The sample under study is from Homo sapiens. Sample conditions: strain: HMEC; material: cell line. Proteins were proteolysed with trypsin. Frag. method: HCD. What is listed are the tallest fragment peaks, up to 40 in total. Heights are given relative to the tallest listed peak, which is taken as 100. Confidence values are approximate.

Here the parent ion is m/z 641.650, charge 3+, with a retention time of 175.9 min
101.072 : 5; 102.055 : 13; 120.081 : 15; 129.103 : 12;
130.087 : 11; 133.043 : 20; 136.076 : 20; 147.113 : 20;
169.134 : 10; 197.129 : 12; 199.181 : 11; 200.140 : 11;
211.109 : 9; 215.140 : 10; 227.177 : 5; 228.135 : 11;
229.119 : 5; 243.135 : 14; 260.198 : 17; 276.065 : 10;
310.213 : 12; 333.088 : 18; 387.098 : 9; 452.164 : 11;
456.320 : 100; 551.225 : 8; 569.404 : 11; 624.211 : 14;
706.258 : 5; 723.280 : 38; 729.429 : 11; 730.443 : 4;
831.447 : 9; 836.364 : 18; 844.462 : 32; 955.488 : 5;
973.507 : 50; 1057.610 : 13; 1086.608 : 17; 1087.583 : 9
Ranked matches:
* GDC[Carbamidomethyl]YQVLIEDC[Carbamidomethyl]IPVLK via the M+1 peak [90%]
PTMs: carbamidomethylation on C3 and carbamidomethylation on C11
Elemental formula: C84H136N20O27S2
Calculated monoisotopic mass: 1920.9325 Da
Share of listed intensity explained: 84%
Source protein: Spermine synthase (SMS, P52788)
Position in protein: 246-261
Protein's organism: Homo sapiens
Stretches of unproven order: G1-C3, Y4-Q5, P13-V14
Marked peaks: {"147.113": "y1 +K", "260.198": "y2 +L", "456.320": "y4 +PV", "569.404": "y5 +I", "729.429": "y6 +C[Carbamidomethyl]", "844.462": "y7 +D", "973.507": "y8 +E", "333.088": "b3 +GDC[Carbamidomethyl]", "624.211": "b5 +YQ", "723.280": "b6 +V", "836.364": "b7 +L", "129.103": "y1-H2O", "130.087": "y1-NH3", "955.488": "y8-H2O", "706.258": "b6-NH3", "169.134": "internal-PV-CO", "197.129": "internal-PV", "199.181": "internal-LI-CO", "200.140": "internal-QV-CO", "215.140": "internal-IE-CO", "227.177": "internal-LI", "228.135": "internal-QV", "243.135": "internal-IE", "276.065": "internal-DC[Carbamidomethyl]", "310.213": "internal-IPV", "452.164": "internal-C[Carbamidomethyl]YQ", "101.072": "immonium Q", "102.055": "immonium E", "133.043": "immonium C(cam)", "136.076": "immonium Y"}